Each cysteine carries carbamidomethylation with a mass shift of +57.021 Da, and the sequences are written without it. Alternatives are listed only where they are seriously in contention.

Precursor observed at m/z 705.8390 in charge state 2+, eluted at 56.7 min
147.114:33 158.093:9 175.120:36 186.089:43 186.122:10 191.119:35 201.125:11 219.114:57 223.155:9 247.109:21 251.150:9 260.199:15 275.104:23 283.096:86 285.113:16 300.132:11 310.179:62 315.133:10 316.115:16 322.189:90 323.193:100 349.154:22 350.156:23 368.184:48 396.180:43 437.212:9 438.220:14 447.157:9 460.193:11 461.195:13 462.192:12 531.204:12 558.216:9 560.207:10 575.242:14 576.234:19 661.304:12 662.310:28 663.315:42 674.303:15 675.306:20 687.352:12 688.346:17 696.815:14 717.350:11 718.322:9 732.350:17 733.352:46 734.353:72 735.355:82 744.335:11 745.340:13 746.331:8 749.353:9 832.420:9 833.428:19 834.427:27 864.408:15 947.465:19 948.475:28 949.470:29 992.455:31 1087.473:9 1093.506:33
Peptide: FAVTGADNNTCIK
Conf.: probable
Next best: none
Mods: only the fixed ones | Elemental formula: C59H95N17O21S | Calculated mass: 1409.6609 Da | Precursor mass error: +1.8 ppm | Explained intensity: 13% | Residues whose order the peaks leave open: F1-A2, G5-C11
Assigned peaks: 147.114 = y1 +K | 260.199 = y2 +I | 992.455 = y9 | 1093.506 = y10 +T | 219.114 = b2 +FA | 191.119 = a2

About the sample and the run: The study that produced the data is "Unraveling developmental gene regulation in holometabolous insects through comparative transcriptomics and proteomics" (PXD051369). Source species: Bombyx mori. The sample: material: whole animal; time: egg, freshly laid (white); stage: egg. The peptides result from digestion with trypsin. Instrument = Orbitrap Exploris 480; fragmentation = HCD.